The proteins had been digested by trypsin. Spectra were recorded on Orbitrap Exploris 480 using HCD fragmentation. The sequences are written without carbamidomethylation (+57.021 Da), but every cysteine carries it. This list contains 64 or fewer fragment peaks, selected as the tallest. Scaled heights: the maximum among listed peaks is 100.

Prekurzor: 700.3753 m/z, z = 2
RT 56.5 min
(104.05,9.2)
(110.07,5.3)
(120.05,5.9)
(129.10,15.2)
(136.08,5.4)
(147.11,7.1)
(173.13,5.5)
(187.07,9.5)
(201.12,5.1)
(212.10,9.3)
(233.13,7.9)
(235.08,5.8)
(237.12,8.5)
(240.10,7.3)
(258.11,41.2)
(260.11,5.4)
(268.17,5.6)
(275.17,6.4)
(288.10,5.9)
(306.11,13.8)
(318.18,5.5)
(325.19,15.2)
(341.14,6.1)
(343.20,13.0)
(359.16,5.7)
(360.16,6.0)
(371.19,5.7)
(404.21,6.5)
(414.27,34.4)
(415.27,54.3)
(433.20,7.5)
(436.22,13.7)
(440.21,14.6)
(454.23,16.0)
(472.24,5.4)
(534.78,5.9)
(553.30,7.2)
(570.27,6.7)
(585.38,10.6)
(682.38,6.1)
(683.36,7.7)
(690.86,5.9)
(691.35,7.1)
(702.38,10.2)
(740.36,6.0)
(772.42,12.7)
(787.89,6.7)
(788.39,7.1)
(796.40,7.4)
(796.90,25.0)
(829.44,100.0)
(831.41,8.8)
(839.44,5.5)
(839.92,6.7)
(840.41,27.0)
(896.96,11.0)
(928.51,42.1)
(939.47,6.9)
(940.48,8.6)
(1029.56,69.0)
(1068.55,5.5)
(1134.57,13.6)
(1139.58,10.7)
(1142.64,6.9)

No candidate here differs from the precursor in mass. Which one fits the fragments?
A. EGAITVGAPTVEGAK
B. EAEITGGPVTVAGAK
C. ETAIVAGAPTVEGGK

A, i.e. EGAITVGAPTVEGAK. Matches (b and y ions) = 12 for A, 2 for B and 2 for C.

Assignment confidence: 99%
Labelled peaks: 129.10 = y1-H2O | 147.11 = y1 | 187.07 = b2 | 201.12 = y2-NH3 | 240.10 = b3-H2O | 258.11 = b3 | 275.17 = y3 | 325.19 = int(VGAP) | 343.20 = a4 | 371.19 = b4 | 404.21 = y4 | 454.23 = b5-H2O | 472.24 = b5 | 553.30 = b6-H2O | 772.42 = y8 | 829.44 = y9 | 928.51 = y10 | 1029.56 = y11 | 1142.64 = y12